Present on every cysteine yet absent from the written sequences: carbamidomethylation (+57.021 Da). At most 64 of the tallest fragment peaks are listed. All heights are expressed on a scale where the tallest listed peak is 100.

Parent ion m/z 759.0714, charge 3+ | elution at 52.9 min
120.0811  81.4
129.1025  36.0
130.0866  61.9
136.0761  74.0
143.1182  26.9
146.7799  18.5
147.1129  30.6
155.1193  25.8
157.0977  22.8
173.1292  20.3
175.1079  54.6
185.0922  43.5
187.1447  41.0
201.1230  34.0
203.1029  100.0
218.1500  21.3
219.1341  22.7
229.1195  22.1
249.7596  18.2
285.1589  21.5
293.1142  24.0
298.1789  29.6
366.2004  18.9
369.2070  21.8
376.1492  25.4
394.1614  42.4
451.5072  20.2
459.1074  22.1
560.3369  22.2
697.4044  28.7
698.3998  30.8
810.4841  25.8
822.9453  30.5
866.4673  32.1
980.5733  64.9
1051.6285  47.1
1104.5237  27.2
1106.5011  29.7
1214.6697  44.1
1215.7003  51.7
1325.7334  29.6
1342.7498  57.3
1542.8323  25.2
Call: TTLDNSTTVQYAGLIHQLTAK
Match probability: 0.99
Chemical formula: C99H163N27O34 | Monoisotopic mass: 2274.1856 Da | Mass error: +3.0 ppm | Share of listed intensity explained: 47% | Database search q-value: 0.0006 | Measured neutral mass: 2274.192 Da
Peak identities: y1 = 147.1129 | y2 = 218.1500 | y5 = 560.3369 | y6 = 697.4044 | y7 = 810.4841 | y10 = 1051.6285 | y12 = 1342.7498 | b2 = 203.1029 | y1-H2O = 129.1025 | y1-NH3 = 130.0866 | y2-NH3 = 201.1230 | y12-NH3 = 1325.7334 | b2-H2O = 185.0922 | b3-H2O = 298.1789 | a2 = 175.1079 | LD internal = 229.1195 | imm. Y = 136.0761

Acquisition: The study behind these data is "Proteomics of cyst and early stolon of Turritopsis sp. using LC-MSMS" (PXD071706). Sample conditions: organism: Turritopsis sp; material: cyst; treatment: mechanical injury. Digestion of the proteins employed trypsin. Acquired on LTQ Orbitrap with HCD.